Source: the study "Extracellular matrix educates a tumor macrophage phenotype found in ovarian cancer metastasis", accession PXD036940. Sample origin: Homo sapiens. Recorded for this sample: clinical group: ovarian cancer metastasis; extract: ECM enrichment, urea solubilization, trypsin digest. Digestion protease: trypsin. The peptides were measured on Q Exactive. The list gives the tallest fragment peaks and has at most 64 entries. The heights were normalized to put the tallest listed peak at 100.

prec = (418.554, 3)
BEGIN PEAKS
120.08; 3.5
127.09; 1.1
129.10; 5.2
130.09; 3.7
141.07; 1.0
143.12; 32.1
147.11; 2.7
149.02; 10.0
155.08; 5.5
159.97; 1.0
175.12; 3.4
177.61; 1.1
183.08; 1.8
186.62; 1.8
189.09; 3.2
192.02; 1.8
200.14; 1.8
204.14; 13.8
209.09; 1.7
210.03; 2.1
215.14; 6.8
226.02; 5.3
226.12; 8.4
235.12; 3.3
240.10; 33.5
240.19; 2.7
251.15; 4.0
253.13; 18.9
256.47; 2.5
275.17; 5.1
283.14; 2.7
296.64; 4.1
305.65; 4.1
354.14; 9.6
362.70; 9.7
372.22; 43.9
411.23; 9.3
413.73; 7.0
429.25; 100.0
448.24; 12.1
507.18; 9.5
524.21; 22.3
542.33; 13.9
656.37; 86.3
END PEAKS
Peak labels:
int(GP-28): 127.09
y1-18: 129.10
y1-17: 130.09
a2: 143.12
y1: 147.11
int(GP): 155.08
y4^2: 186.62
y2: 204.14
int(GPA): 226.12
y3: 275.17
int(GPAG): 283.14
y4: 372.22
y9^2: 413.73
y5: 429.25
y10-18^2: 448.24
y6: 542.33
y7: 656.37
Possible sequences:
1) GLP[Oxidation]GSP[Oxidation]GNIGPAGK (confidence 0.70)
2) another sequence or form (confidence 0.30)
Neutral mass: 1252.640 Da